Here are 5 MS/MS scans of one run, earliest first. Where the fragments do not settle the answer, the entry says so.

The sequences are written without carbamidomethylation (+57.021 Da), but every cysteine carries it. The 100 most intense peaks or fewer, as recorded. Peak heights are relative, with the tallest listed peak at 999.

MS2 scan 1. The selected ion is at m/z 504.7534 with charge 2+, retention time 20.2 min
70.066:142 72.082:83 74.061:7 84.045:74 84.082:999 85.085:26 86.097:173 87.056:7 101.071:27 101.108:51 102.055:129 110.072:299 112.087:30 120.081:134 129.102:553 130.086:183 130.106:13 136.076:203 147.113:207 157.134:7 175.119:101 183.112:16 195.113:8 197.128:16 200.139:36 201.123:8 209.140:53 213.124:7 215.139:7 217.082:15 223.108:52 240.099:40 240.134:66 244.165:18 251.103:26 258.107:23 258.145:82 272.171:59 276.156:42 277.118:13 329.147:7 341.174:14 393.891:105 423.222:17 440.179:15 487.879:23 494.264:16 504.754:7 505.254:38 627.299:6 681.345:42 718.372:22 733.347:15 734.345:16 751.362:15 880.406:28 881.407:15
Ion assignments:
| m/z | ion |
|---|---|
| 84.05 | Imm-E-H2O |
| 84.08 | Imm-K-NH3 |
| 85.09 | Imm-K-NH3 iso1 |
| 101.07 | Imm-Q |
| 101.11 | a1 |
| 102.06 | Imm-E |
| 120.08 | Imm-F |
| 129.10 | y1-H2O |
| 130.09 | y1-NH3 |
| 130.11 | y1-H2O iso1 |
| 147.11 | y1 |
| 240.13 | b2-H2O |
| 258.15 | b2 |
| 276.16 | y2 |
| 329.15 | internal-QEA |
| 423.22 | y3 |
| 494.26 | y4 |
| 504.75 | p^2+ |
| 733.35 | b6 |
| 734.35 | y6-NH3 |
| 751.36 | y6 |
| 880.41 | y7 |
| 881.41 | y7 iso1 |
Likeliest peptide: KEQEAFEK, almost certain, 99%
Monoisotopic mass: 1007.4924 Da | Error: -0.1 ppm

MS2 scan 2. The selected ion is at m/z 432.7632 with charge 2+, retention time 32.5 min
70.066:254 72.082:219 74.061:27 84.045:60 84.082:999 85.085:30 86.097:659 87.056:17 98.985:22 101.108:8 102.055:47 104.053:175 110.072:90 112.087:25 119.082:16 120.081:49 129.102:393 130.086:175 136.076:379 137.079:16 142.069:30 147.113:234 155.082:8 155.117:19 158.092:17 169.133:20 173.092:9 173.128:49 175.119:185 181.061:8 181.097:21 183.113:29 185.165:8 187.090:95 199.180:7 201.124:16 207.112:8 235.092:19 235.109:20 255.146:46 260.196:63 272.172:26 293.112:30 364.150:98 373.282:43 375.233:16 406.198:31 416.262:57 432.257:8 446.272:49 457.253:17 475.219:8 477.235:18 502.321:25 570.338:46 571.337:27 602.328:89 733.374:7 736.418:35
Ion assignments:
| m/z | ion |
|---|---|
| 84.05 | Imm-E-H2O |
| 84.08 | Imm-K-NH3 |
| 85.09 | Imm-K-NH3 iso1 |
| 86.10 | Imm-L/I |
| 101.11 | a1 |
| 102.06 | Imm-E |
| 129.10 | y1-H2O |
| 130.09 | y1-NH3 |
| 136.08 | Imm-Y |
| 137.08 | Imm-Y iso1 |
| 147.11 | y1 |
| 183.11 | b2-NH3 |
| 260.20 | y2 |
| 364.15 | internal-AYE |
| 373.28 | y3 |
| 406.20 | internal-YEL |
| 475.22 | b4-NH3 |
| 477.24 | internal-AYEL |
| 502.32 | y4 |
| 736.42 | y6 |
Likeliest peptide: KAYELLK, almost certain, 98%
Monoisotopic mass: 863.5117 Da | Error: +0.2 ppm

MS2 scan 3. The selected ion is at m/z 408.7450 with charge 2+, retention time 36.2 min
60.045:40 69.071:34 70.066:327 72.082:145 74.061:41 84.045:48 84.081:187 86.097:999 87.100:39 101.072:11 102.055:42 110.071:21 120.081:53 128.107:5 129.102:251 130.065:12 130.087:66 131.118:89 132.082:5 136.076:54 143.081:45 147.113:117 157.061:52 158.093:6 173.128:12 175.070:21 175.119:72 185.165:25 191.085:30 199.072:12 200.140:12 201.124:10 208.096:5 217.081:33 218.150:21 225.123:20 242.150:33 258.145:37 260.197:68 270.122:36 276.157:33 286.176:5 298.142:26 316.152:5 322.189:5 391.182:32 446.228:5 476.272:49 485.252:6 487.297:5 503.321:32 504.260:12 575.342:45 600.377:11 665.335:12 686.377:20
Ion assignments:
| m/z | ion |
|---|---|
| 84.05 | Imm-E-H2O |
| 84.08 | Imm-K-NH3 |
| 86.10 | Imm-L/I |
| 87.10 | Imm-L/I iso1 |
| 102.06 | Imm-E |
| 129.10 | y1-H2O |
| 130.09 | y1-NH3 |
| 147.11 | y1 |
| 200.14 | b2 |
| 258.15 | y2-H2O |
| 276.16 | y2 |
| 391.18 | y3 |
| 504.26 | y4 |
Likeliest peptide: KALIDEK, more likely than not, 80% or other, less likely, 20%

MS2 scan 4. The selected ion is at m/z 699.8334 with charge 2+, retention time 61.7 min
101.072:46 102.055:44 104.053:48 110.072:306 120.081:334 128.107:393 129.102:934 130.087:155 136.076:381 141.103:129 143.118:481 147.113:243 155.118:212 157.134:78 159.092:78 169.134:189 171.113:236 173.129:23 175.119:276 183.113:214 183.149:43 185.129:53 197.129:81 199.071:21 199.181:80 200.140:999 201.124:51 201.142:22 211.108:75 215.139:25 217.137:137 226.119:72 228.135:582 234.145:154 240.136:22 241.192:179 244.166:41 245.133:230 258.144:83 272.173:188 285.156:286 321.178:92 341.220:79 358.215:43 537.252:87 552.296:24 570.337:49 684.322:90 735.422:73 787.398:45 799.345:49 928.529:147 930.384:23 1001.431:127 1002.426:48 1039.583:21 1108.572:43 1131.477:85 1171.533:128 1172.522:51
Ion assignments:
| m/z | ion |
|---|---|
| 102.06 | Imm-E |
| 104.05 | Imm-M |
| 120.08 | Imm-F |
| 129.10 | y1-H2O |
| 130.09 | y1-NH3 |
| 147.11 | y1 |
| 200.14 | a2 |
| 201.14 | a2 iso1 |
| 211.11 | b2-NH3 |
| 228.14 | b2 |
| 234.15 | y2 |
| 285.16 | b3 |
| 321.18 | y3 |
| 537.25 | y5 |
| 684.32 | y6 |
| 799.35 | y7 |
| 930.38 | y8 |
| 1001.43 | y9 |
| 1002.43 | y9 iso1 |
| 1171.53 | y11 |
Likeliest peptide: NIGIAMDFSESSK, almost certain, 99%
Monoisotopic mass: 1397.6497 Da | Error: +1.8 ppm

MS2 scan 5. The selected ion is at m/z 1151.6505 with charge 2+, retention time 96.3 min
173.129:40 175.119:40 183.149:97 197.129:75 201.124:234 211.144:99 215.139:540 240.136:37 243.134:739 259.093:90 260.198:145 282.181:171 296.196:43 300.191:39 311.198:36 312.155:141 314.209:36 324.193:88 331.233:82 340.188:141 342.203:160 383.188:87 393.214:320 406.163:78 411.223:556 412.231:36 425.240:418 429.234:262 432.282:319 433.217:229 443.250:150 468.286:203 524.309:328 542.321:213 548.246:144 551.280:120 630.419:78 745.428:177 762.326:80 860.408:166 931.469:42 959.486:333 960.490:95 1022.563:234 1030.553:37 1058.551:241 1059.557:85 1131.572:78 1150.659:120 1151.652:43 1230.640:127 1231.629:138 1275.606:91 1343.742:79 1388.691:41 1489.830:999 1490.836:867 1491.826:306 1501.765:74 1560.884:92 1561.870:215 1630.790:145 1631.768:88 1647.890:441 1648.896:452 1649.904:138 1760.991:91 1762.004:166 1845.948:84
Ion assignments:
| m/z | ion |
|---|---|
| 173.13 | internal-SL-CO |
| 183.15 | internal-PL-CO |
| 201.12 | internal-SL |
| 211.14 | internal-PL |
| 215.14 | a2 |
| 243.13 | b2 |
| 260.20 | y2 |
| 282.18 | internal-APL |
| 300.19 | internal-LVS |
| 314.21 | a3 |
| 324.19 | b3-H2O |
| 331.23 | y3 |
| 340.19 | internal-PLE |
| 342.20 | b3 |
| 411.22 | b4-H2O |
| 412.23 | b4-H2O iso1 |
| 429.23 | b4 |
| 432.28 | y4 |
| 468.29 | internal-PLEK |
| 524.31 | b5-H2O |
| 542.32 | b5 |
| 630.42 | y6 |
| 745.43 | y13^2+ |
| 1022.56 | y9 |
| 1151.65 | p^2+ |
| 1489.83 | y13 |
| 1490.84 | y13 iso1 |
| 1560.88 | y14 |
| 1647.89 | y15 |
| 1648.90 | y15 iso1 |
| 1649.90 | y15 iso2 |
| 1760.99 | y16 |
| 1762.00 | y16 iso1 |
Likeliest peptide: ELVSLLSAPLEKYNDVVTALK, almost certain, 99%
Monoisotopic mass: 2301.2832 Da | Error: +1.4 ppm

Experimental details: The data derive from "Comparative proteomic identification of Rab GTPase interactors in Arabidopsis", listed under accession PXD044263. Taxon: Arabidopsis thaliana. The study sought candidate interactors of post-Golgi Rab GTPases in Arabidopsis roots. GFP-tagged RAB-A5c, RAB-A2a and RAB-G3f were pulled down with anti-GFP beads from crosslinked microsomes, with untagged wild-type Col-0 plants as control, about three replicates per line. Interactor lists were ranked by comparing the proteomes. Conditions of this sample: strain: Col-0; material: roots; treatment: naphthyl acetic acid; dose: 5 µM; time: 3 days after treatment (17 days growth); medium: 0.3x Murashige and Skoog, 1% sucrose, liquid; extract: anti-GFP co-immunoprecipitation of crosslinked microsomes. Digestion enzyme: trypsin. Instrument = Q Exactive.